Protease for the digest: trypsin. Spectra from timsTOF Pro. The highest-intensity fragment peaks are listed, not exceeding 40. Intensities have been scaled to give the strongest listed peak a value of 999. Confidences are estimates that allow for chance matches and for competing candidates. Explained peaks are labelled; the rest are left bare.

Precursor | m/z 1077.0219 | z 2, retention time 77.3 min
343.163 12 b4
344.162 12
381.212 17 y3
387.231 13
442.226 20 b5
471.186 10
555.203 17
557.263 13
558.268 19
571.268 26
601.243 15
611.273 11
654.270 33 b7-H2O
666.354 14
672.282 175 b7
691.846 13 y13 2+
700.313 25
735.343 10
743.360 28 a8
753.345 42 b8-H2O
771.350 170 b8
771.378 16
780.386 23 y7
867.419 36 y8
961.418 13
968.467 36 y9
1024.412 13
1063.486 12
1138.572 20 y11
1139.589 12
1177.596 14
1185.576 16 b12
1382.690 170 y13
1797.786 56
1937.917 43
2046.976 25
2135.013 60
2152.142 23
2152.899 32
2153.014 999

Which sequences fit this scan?
AAEAVDDVPFGITSNDAVFSK [99%]

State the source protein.
Protein disulfide-isomerase (A0A8C7P6A4, Oncorhynchus mykiss), residues 185 to 205; number of other genes with the same peptide: 13.

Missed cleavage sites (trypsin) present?
Zero missed sites.